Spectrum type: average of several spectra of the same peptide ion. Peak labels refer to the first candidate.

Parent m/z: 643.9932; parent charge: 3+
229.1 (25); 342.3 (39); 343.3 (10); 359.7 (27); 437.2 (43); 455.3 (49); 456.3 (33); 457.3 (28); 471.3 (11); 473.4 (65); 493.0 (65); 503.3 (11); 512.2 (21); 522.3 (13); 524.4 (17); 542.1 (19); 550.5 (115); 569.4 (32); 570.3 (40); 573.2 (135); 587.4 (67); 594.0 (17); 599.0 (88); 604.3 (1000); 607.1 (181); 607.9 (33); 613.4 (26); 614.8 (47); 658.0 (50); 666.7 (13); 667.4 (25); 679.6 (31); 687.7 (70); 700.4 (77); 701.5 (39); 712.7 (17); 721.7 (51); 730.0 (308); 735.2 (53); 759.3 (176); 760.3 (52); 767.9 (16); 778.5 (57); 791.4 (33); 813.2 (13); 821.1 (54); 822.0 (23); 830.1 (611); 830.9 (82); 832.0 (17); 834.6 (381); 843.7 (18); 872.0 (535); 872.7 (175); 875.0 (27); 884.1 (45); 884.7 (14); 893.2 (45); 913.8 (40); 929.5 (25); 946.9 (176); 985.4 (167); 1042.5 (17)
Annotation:
604.3: y5
830.1: y7 +LL
473.4: y8^2 +D
679.6: y12^2
573.2: b5
759.3: b7 +DA
985.4: b9 +LL
550.5: b10^2 +D
607.1: b11^2 +L
778.5: b14^2 +LDN
834.6: b15^2 +L
700.4: y6-17
701.5: y6-17 iso1
760.3: b7 iso1
830.9: y7 iso1
Leading candidate: SNELEDALLDLLDNLDK [very likely]
Theoretical neutral mass: 1928.9579 Da | Bond coverage: 8 of 16 | From protein: Zinc chaperone YjiA (yjiA, P24203) | Stretches of unproven order: S1-E5, D6-A7, D13-N14, D16-K17

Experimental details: The sample was sourced from Escherichia coli. Precursor fragmentation: CID. Fragments were measured at unit resolution, so match them within 0.5 m/z.